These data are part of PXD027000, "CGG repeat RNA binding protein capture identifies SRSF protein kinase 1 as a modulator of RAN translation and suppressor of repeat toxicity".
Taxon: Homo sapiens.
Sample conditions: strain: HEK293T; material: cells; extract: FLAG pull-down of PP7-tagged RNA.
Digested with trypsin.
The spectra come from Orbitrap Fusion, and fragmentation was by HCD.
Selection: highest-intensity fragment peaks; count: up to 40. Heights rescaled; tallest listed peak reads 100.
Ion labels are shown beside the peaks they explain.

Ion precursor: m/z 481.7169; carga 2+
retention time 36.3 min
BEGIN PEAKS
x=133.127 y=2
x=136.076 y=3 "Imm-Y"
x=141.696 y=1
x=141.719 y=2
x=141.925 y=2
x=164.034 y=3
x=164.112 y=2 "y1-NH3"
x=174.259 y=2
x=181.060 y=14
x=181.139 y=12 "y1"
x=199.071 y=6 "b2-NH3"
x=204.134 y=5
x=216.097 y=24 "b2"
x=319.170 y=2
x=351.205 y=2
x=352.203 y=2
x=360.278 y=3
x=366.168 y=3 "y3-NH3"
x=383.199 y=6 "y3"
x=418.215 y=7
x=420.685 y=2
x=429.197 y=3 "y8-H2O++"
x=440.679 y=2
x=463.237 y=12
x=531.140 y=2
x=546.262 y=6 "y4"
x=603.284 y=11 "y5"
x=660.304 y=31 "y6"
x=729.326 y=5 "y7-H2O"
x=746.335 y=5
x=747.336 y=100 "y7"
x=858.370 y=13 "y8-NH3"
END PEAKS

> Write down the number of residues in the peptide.
Residue count: 9.

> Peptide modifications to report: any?
Yes. Modification entry: a heavy SILAC label on R9.

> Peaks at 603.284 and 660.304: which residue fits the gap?
The gap equals 57.020 and corresponds to glycine (G), which has a residue mass of 57.021.

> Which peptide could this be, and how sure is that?
SQSGGYSDR(+6)
How sure: 99%

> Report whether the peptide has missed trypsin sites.
None.